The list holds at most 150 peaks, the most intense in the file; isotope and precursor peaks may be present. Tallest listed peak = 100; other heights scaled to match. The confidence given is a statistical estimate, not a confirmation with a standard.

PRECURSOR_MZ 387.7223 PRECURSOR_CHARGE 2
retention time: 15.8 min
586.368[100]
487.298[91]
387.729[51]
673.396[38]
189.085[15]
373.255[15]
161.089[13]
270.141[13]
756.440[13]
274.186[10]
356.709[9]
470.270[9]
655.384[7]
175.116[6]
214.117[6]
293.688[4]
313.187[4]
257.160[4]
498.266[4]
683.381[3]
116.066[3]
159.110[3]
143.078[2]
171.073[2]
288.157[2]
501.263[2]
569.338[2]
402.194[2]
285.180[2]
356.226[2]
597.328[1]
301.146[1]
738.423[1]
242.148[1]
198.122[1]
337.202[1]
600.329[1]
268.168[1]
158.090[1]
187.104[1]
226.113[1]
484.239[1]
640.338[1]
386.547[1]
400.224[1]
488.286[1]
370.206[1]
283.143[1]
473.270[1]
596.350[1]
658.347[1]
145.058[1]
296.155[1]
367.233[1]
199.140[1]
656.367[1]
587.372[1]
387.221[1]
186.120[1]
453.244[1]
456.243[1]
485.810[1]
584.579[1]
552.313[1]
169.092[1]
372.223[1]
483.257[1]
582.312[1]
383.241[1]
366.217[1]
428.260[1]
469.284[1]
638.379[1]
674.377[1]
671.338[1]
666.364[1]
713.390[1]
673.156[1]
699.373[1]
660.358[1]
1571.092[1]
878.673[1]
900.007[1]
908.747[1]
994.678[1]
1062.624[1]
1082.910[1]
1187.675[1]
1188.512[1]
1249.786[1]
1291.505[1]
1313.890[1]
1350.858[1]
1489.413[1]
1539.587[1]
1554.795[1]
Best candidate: TSVNVVR
ID confidence: 99%
Alternative assignments: none
Modifications: none
Chemical formula: C32H59N11O11
Monoisotopic mass: 773.4396 Da
Mass error: -12.3 ppm
Intensity explained: 87%
Explained peaks: 158.09 (y1-NH3), 159.11 (internal SV-CO), 161.09 (a2), 171.07 (b2-H2O), 175.12 (y1), 186.12 (internal VN-CO), 187.10 (internal SV), 189.09 (b2), 199.14 (internal VV), 214.12 (internal VN), 257.16 (y2-NH3), 270.14 (b3-H2O), 274.19 (y2), 283.14 (internal SVN-H2O), 285.18 (y5-NH3++), 288.16 (b3), 293.69 (y5++), 301.15 (internal SVN), 313.19 (internal VNV), 337.20 (y6++), 356.23 (y3-NH3), 373.26 (y3), 387.73 (precursor++), 402.19 (b4), 469.28 (y4-H2O), 470.27 (y4-NH3), 473.27 (a5), 483.26 (b5-H2O), 484.24 (b5-NH3), 487.30 (y4), 501.26 (b5), 569.34 (y5-NH3), 582.31 (b6-H2O), 586.37 (y5), 587.37 (y5 isotope), 600.33 (b6), 655.38 (y6-H2O), 656.37 (y6-NH3), 673.40 (y6)

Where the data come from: Digested with trypsin.